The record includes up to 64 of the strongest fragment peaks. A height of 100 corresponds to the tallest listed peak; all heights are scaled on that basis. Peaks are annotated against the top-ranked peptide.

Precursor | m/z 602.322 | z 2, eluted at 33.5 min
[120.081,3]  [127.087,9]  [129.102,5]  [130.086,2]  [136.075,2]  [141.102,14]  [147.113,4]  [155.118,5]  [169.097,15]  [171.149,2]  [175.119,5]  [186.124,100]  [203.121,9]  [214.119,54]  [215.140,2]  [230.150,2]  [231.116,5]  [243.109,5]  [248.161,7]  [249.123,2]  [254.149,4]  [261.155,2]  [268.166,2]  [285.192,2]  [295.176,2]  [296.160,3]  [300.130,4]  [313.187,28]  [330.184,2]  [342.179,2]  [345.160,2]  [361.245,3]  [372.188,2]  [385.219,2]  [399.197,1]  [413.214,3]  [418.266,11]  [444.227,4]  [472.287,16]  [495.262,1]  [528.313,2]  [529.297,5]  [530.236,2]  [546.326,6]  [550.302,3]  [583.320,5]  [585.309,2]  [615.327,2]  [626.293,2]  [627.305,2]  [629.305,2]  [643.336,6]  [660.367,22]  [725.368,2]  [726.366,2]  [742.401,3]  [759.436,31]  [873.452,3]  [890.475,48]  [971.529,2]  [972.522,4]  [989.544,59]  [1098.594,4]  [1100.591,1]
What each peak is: 129.102 y1-18 | 130.086 y1-17 | 147.113 y1 | 186.124 a2 | 203.121 internal VM-28 | 214.119 b2 | 215.140 internal LT | 230.150 y2-18 | 231.116 internal VM | 243.109 internal NQ | 248.161 y2 | 285.192 a3 | 295.176 b3-18 | 296.160 b3-17 | 300.130 internal NQG | 313.187 b3 | 330.184 internal VVM | 342.179 internal VNQ | 345.160 internal MVN | 361.245 y3 | 399.197 internal VNQG | 413.214 internal NQGL | 418.266 y4 | 444.227 b4 | 528.313 y5-18 | 529.297 y5-17 | 546.326 y5 | 643.336 y6-17 | 660.367 y6 | 759.436 y7 | 873.452 y8-17 | 890.475 y8 | 971.529 y9-18 | 972.522 y9-17 | 989.544 y9
Likeliest peptide: NVVMVNQGLTK at M+1, probability 0.90
Modified residues: none
Formula: C51H91N15O16S
Bonds covered: 9 of 10
Protein match: G2/mitotic-specific cyclin-B1 (CCNB1, P14635)
Position in protein: 386-396
Measured neutral mass: 1202.629 Da (M+1 peak)

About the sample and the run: The biological material was derived from Homo sapiens. Proteins were digested with trypsin. Fragmented using HCD.